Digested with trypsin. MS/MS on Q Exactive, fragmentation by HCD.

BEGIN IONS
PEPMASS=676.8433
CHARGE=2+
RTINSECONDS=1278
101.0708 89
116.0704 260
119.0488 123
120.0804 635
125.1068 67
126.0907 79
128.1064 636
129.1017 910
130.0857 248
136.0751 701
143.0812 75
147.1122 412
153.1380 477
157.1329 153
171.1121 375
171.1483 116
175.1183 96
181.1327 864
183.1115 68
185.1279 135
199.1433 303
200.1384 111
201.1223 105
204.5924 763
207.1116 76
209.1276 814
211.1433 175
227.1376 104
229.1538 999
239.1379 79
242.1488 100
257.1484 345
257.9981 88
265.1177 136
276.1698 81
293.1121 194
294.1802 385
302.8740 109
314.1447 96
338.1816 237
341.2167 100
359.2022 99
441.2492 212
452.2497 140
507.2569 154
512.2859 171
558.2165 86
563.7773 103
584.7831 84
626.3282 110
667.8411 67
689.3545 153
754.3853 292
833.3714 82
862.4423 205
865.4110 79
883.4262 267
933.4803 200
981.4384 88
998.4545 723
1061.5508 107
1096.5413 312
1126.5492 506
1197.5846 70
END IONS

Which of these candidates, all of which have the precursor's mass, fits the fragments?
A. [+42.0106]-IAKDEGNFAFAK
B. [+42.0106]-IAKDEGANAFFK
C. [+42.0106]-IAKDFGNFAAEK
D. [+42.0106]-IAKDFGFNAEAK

Result: B, [+42.0106]-IAKDEGANAFFK.

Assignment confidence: probable, 90%
Peak assignments: {"y1": 147.1122, "y2": 294.1802, "y3": 441.2492, "y4": 512.2859, "y5": 626.3282, "y7": 754.3853, "y8": 883.4262, "y9": 998.4545, "y10": 1126.5492, "y10++": 563.7773, "y11": 1197.5846, "b2": 227.1376, "y1-H2O": 129.1017, "y1-NH3": 130.0857, "y2-H2O": 276.1698, "y8-H2O": 865.4110, "b2-H2O": 209.1276, "b4-H2O": 452.2497, "a1": 128.1064, "a2": 199.1433, "precursor-H2O++": 667.8411, "int. GANA": 314.1447, "Imm-F": 120.0804}